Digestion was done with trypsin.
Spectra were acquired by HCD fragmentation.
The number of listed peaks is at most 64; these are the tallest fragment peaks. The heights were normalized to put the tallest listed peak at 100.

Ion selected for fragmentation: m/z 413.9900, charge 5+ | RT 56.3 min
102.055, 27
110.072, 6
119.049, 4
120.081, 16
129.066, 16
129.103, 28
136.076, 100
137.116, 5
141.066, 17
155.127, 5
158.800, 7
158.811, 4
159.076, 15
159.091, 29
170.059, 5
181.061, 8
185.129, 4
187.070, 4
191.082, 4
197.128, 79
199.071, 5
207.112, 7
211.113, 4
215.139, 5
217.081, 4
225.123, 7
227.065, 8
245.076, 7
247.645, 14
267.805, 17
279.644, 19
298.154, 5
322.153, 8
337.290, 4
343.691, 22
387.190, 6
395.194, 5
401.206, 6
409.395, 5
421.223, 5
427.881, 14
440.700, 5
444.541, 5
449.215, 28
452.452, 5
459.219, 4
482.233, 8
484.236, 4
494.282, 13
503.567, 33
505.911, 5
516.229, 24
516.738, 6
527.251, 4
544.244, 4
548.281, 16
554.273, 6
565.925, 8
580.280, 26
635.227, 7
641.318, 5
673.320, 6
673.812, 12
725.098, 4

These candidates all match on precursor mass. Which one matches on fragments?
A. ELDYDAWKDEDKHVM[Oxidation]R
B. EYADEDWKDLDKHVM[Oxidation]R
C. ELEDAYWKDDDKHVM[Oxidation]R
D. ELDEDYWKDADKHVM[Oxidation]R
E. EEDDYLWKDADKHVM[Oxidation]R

C, that is, ELEDAYWKDDDKHVM[Oxidation]R.

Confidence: 0.99
Assigned peaks: 102.055 -> a1, 110.072 -> immonium H, 136.076 -> immonium Y, 159.076 -> internal DA-CO, 159.091 -> immonium W, 187.070 -> internal DA, 211.113 -> y3++, 215.139 -> a2, 217.081 -> internal ED-CO, 225.123 -> b2-H2O, 227.065 -> internal ED-H2O, 245.076 -> internal ED, 247.645 -> y4-CH4SO++, 267.805 -> y6+++, 279.644 -> y4++, 322.153 -> y2, 343.691 -> y5++, 387.190 -> y9+++, 401.206 -> y6++, 421.223 -> y3, 449.215 -> y10+++, 484.236 -> y8-CH4SO++, 494.282 -> y4-CH4SO, 503.567 -> y11+++, 516.229 -> y8++, 527.251 -> y12+++, 548.281 -> y9-CH4SO++, 580.280 -> y9++, 641.318 -> y10-CH4SO++, 673.320 -> y10++